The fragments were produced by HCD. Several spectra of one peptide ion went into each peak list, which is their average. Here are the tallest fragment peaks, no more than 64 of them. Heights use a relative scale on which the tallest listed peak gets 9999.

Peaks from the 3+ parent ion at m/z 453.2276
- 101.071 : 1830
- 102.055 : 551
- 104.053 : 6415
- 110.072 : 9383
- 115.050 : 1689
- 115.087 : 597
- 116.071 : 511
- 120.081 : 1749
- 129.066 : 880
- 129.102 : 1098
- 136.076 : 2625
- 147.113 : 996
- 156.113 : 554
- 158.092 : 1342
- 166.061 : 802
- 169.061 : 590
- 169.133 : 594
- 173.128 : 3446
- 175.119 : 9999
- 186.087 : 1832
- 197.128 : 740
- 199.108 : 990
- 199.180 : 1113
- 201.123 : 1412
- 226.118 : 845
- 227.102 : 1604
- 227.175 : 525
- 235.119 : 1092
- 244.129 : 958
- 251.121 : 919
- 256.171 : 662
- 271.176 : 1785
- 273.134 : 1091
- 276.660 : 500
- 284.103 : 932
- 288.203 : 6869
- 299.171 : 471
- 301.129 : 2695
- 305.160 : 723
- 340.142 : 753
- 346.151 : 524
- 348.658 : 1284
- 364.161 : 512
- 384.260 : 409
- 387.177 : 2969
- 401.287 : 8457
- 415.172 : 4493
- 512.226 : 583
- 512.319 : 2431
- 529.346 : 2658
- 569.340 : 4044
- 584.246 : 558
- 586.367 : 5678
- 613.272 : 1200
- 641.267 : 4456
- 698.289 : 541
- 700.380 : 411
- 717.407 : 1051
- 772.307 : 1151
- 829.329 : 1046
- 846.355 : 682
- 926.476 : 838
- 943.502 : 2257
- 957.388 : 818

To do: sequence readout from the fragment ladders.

Precursor record: m/z 453.2276 | charge 3+ | neutral mass 1356.661 Da.

In the y series, reading runs from the C-terminus and begins at water plus a proton (19.018):
y1 175.119: +156.101 = R
y2 288.203: +113.084 = L/I
y3 401.287: +113.084 = L/I
y4 529.346: +128.059 = Q
y5 586.367: +57.021 = G
y6 717.407: +131.040 = M
y8 943.502: +226.095 = possibly E + P (order not shown)
Interval from the last y ion to the full peptide (MH+): 414.17 = an unread stretch

The b-ion series, read from the N-terminus, with a start of 1.007 (one proton):
b? 115.050: +114.043 = possibly N, or G + G
b? 415.172: +300.122 = possibly H + Y, or N + W (order not shown)
b? 512.226: +97.054 = P
b? 641.267: +129.041 = E
b? 772.307: +131.040 = M
b? 829.329: +57.022 = G
b? 957.388: +128.059 = Q
Subtract the last b ion from the whole peptide (MH+, less water): 382.27 = an unread stretch

Together the steps give <114.043><300.122>PEMGQLLR, with each open stretch written as its mass. Read L as L or I.

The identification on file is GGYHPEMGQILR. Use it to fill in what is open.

GG accounts for the 114.043 gap (calc. 114.043).
YH accounts for the 300.122 gap (calc. 300.122).
Whole peptide: calculated 1356.661 Da, measured 1356.661.

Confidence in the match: almost certain
Peak annotations: 175.119 -> y1, 288.203 -> y2, 401.287 -> y3, 529.346 -> y4, 586.367 -> y5, 717.407 -> y6, 943.502 -> y8, 115.050 -> b2, 415.172 -> b4, 512.226 -> b5, 641.267 -> b6, 772.307 -> b7, 829.329 -> b8, 957.388 -> b9, 158.092 -> y1-NH3, 271.176 -> y2-NH3, 384.260 -> y3-NH3, 512.319 -> y4-NH3, 569.340 -> y5-NH3, 700.380 -> y6-NH3, 926.476 -> y8-NH3, 387.177 -> a4, 613.272 -> a6, 186.087 -> GQ internal, 199.108 -> PE-CO internal, 199.180 -> IL-CO internal, 227.102 -> PE internal, 227.175 -> IL internal, 235.119 -> HP internal, 273.134 -> YH-CO internal, 299.171 -> GQI internal, 301.129 -> YH internal, 346.151 -> HPE-H2O internal, 364.161 -> HPE internal, 101.071 -> immonium Q, 102.055 -> immonium E, 104.053 -> immonium M, 110.072 -> immonium H, 136.076 -> immonium Y